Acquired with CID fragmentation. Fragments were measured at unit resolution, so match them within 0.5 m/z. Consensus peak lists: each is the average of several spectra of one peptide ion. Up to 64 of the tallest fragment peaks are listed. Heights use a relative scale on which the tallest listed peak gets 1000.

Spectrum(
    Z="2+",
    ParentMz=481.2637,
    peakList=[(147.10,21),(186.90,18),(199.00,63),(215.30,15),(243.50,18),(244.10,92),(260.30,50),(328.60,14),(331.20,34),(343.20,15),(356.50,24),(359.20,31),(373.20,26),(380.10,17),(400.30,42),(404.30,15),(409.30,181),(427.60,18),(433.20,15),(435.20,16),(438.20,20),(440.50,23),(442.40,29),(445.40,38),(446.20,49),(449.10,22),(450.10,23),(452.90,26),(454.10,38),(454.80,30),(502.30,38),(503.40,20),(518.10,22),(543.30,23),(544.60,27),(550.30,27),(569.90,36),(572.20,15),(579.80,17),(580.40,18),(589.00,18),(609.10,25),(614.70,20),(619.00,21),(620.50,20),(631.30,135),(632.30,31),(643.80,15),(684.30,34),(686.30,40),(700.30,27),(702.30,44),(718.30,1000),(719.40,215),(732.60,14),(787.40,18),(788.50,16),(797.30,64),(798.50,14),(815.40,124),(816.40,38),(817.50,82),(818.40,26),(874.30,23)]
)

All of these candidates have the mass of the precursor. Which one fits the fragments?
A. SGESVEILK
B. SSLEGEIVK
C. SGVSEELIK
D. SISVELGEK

C, sequence SGVSEELIK.

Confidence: confident
Labelled peaks:
mz,ion
147.10,y1
260.30,y2
373.20,y3
502.30,y4
631.30,y5
718.30,y6
817.50,y7
409.30,y7^2
244.10,b3
331.20,b4
702.30,b7
815.40,b8
700.30,y6-H2O
684.30,b7-H2O
797.30,b8-H2O
632.30,y5 isotope
719.40,y6 isotope
816.40,b8 isotope
818.40,y7 isotope